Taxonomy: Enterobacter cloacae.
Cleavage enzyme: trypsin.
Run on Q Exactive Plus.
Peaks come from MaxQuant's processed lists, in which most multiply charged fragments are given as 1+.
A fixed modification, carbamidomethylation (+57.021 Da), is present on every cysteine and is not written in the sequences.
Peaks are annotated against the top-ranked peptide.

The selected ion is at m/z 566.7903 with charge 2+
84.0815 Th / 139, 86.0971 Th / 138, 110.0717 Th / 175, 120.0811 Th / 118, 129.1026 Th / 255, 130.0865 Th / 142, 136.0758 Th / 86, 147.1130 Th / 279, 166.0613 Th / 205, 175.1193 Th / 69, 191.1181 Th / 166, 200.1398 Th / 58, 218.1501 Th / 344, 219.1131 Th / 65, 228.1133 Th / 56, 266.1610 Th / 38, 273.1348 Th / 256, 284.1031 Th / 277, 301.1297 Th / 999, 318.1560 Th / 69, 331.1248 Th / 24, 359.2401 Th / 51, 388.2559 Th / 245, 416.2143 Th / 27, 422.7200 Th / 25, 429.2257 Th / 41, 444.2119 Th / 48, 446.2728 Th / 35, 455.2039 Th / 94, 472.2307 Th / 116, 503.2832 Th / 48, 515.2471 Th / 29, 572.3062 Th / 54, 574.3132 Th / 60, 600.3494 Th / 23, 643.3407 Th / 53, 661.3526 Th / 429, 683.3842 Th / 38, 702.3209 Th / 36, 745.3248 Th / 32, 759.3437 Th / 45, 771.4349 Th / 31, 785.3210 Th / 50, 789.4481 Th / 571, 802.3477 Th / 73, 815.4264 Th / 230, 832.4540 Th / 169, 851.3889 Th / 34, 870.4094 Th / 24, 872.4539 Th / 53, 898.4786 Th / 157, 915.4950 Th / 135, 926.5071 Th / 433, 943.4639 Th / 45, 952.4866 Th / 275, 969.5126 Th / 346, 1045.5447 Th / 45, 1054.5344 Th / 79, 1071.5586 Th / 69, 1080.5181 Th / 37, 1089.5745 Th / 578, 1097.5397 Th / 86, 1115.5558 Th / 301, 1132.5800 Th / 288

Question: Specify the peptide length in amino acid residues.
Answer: Length: 10 residues.

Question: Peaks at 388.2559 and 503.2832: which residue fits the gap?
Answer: A gap of 115.0273 fits aspartate (D), residue mass 115.0269.

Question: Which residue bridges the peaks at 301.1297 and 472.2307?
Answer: The residue matching the gap of 171.1010 is lysine (K) with carbamylation, residue mass 171.1008.

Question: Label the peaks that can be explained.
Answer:
- 84.0815: immonium K-NH3
- 86.0971: immonium L/I
- 110.0717: immonium H
- 129.1026: y1-H2O
- 130.0865: y1-NH3
- 136.0758: immonium Y
- 147.1130: y1
- 200.1398: y2-H2O
- 218.1501: y2
- 273.1348: a2
- 301.1297: b2
- 331.1248: internal-SADG
- 388.2559: y4
- 455.2039: b3-NH3
- 472.2307: b3
- 503.2832: y5
- 643.3407: y7-H2O
- 661.3526: y7
- 745.3248: b6
- 785.3210: b7-NH3
- 802.3477: b7
- 815.4264: y8-NH3
- 832.4540: y8
- 952.4866: y9-NH3
- 969.5126: y9
- 1132.5800: prec

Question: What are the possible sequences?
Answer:
1) YHK[Carbamyl]SADGIAK (probable)